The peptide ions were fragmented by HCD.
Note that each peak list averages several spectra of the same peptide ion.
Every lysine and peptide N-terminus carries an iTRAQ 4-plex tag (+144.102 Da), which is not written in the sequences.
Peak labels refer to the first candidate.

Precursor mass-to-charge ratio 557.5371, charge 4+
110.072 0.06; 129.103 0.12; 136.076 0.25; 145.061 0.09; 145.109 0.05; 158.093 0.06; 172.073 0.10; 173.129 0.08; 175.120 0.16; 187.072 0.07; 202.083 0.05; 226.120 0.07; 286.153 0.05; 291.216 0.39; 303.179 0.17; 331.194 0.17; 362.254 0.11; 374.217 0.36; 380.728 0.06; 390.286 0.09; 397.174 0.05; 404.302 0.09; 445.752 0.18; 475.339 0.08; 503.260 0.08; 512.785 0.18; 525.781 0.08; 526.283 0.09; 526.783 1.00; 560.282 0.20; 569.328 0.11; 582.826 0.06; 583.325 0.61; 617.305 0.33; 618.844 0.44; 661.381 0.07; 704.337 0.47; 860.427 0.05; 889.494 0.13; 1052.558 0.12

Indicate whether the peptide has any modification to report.
Nope.

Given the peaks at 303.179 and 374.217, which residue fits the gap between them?
The peaks are 71.038 apart, matching alanine (A) with residue mass 71.037.

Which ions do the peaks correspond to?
{"y1": 175.120, "y3": 303.179, "y4": 374.217, "y5": 503.260, "y6": 560.282, "y7": 617.305, "y8": 704.337, "y10": 860.427, "b3": 661.381, "b3++": 331.194, "b4++": 380.728, "b5": 889.494, "b6": 1052.558, "b6++": 526.783, "b7++": 583.325, "b8++": 618.844, "y1-NH3": 158.093, "y3-NH3": 286.153, "SG internal": 145.061, "GE internal": 187.072, "SGG internal": 202.083, "immonium Y": 136.076, "cleaved tag": 145.109}

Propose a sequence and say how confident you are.
EKDVEYLAMGVSGGEAGAR (confidence 99%)

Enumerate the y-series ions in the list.
y1, y3, y4, y5, y6, y7, y8 and y10.